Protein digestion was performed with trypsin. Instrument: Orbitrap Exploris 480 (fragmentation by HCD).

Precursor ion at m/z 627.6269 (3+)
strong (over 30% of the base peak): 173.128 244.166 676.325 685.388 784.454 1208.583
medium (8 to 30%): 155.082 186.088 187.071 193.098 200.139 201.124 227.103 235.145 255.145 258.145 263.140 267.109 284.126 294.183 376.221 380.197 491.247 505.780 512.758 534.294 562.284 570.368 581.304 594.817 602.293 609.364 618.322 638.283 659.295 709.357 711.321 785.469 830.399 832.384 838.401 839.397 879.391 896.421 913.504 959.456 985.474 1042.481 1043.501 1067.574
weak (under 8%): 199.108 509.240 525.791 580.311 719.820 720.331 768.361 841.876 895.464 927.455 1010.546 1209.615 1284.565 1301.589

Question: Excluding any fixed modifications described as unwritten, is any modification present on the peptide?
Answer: The answer is no.

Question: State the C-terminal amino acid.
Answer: Lysine (K).

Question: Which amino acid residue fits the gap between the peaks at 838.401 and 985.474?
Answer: It works out to 147.073, which fits phenylalanine (F) (residue mass 147.068).

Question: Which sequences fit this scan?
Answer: SLELHEEFGYNADTQK
Confidence: 99%

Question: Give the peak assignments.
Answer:
173.13: a2
201.12: b2
258.15: y2-NH3
376.22: y3
380.20: internal ELH
491.25: y4
509.24: internal ELHE
562.28: y5
580.31: b5
659.30: y6-NH3
676.33: y6
709.36: b6
719.82: y12++
832.38: y14-NH3++
838.40: b7
839.40: y7
879.39: y8-NH3
896.42: y8
985.47: b8
1042.48: b9
1043.50: y9
1284.57: y11-NH3
1301.59: y11